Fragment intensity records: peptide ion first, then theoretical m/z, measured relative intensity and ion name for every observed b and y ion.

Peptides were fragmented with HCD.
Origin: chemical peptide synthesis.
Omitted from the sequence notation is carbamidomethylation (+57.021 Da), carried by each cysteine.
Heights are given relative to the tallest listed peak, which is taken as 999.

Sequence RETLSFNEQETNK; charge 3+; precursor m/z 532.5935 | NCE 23
(147.113 : 63) (y1)
(250.645 : 8) (b4++)
(261.156 : 109) (y2)
(286.151 : 26) (b2)
(294.161 : 98) (b5++)
(310.156 : 61) (y5++)
(362.203 : 235) (y3)
(367.695 : 13) (b6++)
(374.677 : 56) (y6++)
(387.199 : 145) (b3)
(424.717 : 80) (b7++)
(431.699 : 177) (y7++)
(489.238 : 299) (b8++)
(491.246 : 424) (y4)
(500.283 : 483) (b4)
(505.233 : 130) (y8++)
(548.749 : 23) (y9++)
(553.267 : 34) (b9++)
(587.315 : 999) (b5)
(617.789 : 70) (b10++)
(619.305 : 499) (y5)
(668.312 : 11) (b11++)
(734.383 : 590) (b6)
(748.347 : 403) (y6)
(848.426 : 258) (b7)
(862.390 : 384) (y7)
(977.469 : 94) (b8)
(1009.458 : 48) (y8)
(1096.491 : 12) (y9)
(1105.527 : 8) (b9)

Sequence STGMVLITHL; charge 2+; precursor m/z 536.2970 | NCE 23
(132.102 : 25) (y1)
(189.087 : 420) (b2)
(246.108 : 147) (b3)
(269.161 : 110) (y2)
(348.226 : 27) (y6++)
(370.208 : 184) (y3)
(377.149 : 202) (b4)
(442.257 : 38) (y8++)
(470.750 : 77) (b9++)
(476.217 : 188) (b5)
(483.293 : 344) (y4)
(492.781 : 61) (y9++)
(589.301 : 77) (b6)
(596.377 : 709) (y5)
(695.445 : 596) (y6)
(702.385 : 35) (b7)
(826.486 : 102) (y7)
(883.507 : 999) (y8)
(940.492 : 38) (b9)

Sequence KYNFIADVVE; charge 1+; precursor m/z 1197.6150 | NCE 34
(292.166 : 120) (b2)
(406.208 : 278) (b3)
(553.277 : 476) (b4)
(666.361 : 784) (b5)
(737.398 : 634) (b6)
(852.425 : 999) (b7)
(951.493 : 703) (b8)
(1050.562 : 302) (b9)

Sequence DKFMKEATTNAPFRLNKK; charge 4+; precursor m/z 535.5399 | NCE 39
(147.113 : 999) (y1)
(244.129 : 260) (b2)
(275.208 : 207) (y2)
(390.191 : 72) (b6++)
(391.198 : 206) (b3)
(451.782 : 244) (y7++)
(487.301 : 100) (y8++)
(522.238 : 107) (b4)
(544.322 : 167) (y9++)
(594.846 : 213) (y10++)
(645.370 : 133) (y11++)
(650.333 : 68) (b5)
(680.888 : 165) (y12++)
(745.410 : 176) (y13++)
(809.457 : 81) (y14++)
(902.557 : 459) (y7)
(973.594 : 122) (y8)
(1087.637 : 61) (y9)
(1188.685 : 52) (y10)

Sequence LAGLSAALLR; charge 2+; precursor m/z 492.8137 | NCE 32
(175.119 : 89) (y1)
(185.128 : 323) (b2)
(242.150 : 411) (b3)
(288.203 : 33) (y2)
(315.700 : 6) (y6++)
(355.234 : 17) (b4)
(401.287 : 41) (y3)
(442.266 : 5) (b5)
(472.324 : 146) (y4)
(513.303 : 16) (b6)
(543.361 : 217) (y5)
(584.340 : 5) (b7)
(630.393 : 889) (y6)
(697.424 : 3) (b8)
(743.477 : 106) (y7)
(800.499 : 999) (y8)
(871.536 : 376) (y9)